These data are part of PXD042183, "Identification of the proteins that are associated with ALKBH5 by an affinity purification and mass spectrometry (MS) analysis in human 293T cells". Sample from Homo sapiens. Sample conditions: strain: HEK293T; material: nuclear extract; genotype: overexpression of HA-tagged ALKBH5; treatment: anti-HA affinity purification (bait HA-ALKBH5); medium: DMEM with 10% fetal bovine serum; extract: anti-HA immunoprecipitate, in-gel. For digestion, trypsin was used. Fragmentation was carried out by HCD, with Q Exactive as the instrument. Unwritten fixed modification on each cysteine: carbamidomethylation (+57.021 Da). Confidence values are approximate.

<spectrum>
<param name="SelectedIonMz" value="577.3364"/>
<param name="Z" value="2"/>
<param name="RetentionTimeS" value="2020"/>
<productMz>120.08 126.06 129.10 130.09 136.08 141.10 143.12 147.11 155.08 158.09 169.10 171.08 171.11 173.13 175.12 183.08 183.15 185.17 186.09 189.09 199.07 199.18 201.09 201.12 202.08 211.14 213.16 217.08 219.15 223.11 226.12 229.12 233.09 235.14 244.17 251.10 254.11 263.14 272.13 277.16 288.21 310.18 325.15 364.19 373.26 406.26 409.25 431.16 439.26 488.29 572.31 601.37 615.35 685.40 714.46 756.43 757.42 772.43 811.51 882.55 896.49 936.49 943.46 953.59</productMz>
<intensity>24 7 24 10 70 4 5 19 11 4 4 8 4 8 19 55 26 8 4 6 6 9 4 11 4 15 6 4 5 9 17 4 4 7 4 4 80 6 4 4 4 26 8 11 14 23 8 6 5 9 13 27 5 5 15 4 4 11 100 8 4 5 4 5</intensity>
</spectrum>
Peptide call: (+42.01)-TGAAPIIDVVR - fairly high, 85%; another sequence or form - very low, 15%
Modifications: acetylation on the N-terminus; Precursor error: +6.9 ppm; Bonds covered: 8 of 10; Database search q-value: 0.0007
Peak assignments:
141.10	internal AP-CO
158.09	y1-NH3
169.10	internal AP
175.12	y1
183.08	b2-H2O
183.15	internal PI-CO
201.09	b2
201.12	internal ID-CO
211.14	internal PI
229.12	internal ID
254.11	b3-H2O
272.13	b3
325.15	b4-H2O
373.26	y3
406.26	y7(2+)
439.26	internal PIID
488.29	y4
601.37	y5
714.46	y6
811.51	y7
882.55	y8
953.59	y9